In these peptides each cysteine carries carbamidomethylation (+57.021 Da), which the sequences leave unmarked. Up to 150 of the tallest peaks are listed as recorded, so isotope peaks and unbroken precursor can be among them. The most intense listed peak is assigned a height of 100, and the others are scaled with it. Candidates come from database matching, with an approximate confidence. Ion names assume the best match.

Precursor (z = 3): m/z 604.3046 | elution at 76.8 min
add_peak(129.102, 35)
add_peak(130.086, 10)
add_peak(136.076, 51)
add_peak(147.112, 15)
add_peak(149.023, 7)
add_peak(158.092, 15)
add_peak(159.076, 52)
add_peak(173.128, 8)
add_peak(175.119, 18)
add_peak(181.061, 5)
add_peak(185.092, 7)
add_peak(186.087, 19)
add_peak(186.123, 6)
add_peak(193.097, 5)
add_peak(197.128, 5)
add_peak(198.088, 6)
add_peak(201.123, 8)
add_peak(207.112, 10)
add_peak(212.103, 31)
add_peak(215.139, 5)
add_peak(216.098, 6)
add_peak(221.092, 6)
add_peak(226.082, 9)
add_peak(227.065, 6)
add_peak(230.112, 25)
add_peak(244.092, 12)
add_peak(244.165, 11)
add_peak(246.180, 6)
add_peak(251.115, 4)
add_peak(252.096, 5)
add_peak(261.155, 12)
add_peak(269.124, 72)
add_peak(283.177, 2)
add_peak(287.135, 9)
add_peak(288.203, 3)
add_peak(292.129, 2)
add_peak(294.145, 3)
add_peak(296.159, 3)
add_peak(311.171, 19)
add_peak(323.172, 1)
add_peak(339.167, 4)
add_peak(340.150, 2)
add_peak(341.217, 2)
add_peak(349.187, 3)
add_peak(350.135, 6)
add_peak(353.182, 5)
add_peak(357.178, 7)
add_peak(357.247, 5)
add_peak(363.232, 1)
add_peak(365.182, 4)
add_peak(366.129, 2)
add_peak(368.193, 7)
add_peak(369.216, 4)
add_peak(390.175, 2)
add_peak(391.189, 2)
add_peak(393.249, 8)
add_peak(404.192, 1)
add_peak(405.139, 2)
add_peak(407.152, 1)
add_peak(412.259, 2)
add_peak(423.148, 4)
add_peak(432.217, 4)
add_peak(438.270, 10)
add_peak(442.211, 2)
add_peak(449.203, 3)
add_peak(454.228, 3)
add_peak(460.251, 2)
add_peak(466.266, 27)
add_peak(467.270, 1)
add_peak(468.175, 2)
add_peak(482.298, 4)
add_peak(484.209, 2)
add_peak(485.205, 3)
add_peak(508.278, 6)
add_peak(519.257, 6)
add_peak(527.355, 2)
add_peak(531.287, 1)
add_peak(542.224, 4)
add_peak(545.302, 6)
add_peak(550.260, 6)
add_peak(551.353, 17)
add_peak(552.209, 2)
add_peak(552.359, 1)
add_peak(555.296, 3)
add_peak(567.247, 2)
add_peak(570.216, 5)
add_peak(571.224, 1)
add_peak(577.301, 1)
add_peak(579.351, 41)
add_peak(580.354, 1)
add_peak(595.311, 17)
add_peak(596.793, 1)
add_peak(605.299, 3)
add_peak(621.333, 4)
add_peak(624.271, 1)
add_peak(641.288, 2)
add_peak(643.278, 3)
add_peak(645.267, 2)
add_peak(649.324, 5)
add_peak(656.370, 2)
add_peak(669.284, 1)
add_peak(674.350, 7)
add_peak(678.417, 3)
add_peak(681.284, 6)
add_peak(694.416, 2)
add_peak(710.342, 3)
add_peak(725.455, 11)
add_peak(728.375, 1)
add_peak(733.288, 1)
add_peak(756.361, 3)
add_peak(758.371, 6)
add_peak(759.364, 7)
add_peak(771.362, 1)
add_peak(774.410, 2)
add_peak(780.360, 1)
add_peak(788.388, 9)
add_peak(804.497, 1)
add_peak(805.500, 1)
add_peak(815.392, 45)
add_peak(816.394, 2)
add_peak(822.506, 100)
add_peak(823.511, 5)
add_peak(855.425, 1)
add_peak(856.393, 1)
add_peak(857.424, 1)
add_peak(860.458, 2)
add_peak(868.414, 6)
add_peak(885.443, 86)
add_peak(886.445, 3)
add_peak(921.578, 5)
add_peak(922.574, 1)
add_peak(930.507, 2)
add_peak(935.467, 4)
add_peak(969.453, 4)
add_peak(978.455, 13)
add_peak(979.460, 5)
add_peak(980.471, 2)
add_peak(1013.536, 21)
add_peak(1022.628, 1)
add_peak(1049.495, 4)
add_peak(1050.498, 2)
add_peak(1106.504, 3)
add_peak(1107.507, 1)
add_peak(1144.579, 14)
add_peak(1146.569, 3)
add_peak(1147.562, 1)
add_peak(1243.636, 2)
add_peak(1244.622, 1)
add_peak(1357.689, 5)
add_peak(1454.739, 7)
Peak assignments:
158.09 y1-NH3
175.12 y1
216.10 a2
226.08 b2-H2O
227.07 b2-NH3
244.09 b2
287.14 y2-NH3
311.17 PNV internal
339.17 b3-H2O
340.15 b3-NH3
357.18 b3
432.22 y3
442.21 PNVM internal
454.23 b4
545.30 y4
550.26 b5-H2O
649.32 b6-H2O
674.35 y5
771.36 y6-NH3
780.36 b7-H2O
788.39 y6
868.41 y7-NH3
885.44 y7
886.45 y7 isotope
1013.54 y8
1144.58 y9
1243.64 y10
1357.69 y11
1454.74 y12
Candidates: {"QDLPNVMKPNEIQER": "probable, 90%"}
Molecular formula: C76H127N23O26S | Explained intensity: 24% | Bond coverage: 12 of 14 | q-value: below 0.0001 | Protein match: ADP-ribosylation factor 6 (A0A5K4FBK7) | Protein positions: 124-138 | Precursor neutral mass: 1809.892 Da | Order not shown by the fragments: Q1-D2, Q13-E14
Another precursor seems to contribute: NATVPPTGILPK, 2+, precursor 604.36. Ions: y1 147.11, b2 186.09, y2 244.17, y3 357.25, y5 527.36, y7 725.46, y8 822.51, y9 921.58, y10 1022.63

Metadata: Organism of origin: Schistosoma mansoni. Recorded for this sample: material: male posterior third (back end); time: adult, 45 days after mouse infection; sex: male. Cleavage enzyme: trypsin.